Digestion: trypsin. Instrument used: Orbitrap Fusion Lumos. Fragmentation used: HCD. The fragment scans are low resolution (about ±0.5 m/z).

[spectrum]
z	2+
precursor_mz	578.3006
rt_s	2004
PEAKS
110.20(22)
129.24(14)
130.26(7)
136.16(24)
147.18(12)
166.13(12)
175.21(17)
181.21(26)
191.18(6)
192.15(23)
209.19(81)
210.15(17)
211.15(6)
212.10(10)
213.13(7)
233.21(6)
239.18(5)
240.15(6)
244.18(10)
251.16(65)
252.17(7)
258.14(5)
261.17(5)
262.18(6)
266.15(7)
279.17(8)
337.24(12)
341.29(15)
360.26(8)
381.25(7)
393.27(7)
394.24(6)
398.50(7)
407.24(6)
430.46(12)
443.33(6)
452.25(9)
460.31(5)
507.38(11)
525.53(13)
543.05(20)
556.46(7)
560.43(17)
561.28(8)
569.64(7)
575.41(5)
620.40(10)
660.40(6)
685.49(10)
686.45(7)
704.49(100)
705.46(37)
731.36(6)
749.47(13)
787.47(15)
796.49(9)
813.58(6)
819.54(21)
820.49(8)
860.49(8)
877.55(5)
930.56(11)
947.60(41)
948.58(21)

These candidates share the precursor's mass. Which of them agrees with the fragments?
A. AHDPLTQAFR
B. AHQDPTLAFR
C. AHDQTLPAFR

B, sequence AHQDPTLAFR.

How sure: 0.99
Ion assignments: Imm-H = 110.20; y_1 = 175.21; a_2 = 181.21; b_2-18 = 191.18; b_2 = 209.19; b_3 = 337.24; y_3 = 393.27; b_4 = 452.25; y_9^2+ = 543.05; y_6 = 704.49; y_6 iso1 = 705.46; y_7 = 819.54; y_7 iso1 = 820.49; y_8-17 = 930.56; y_8 = 947.60; y_8 iso1 = 948.58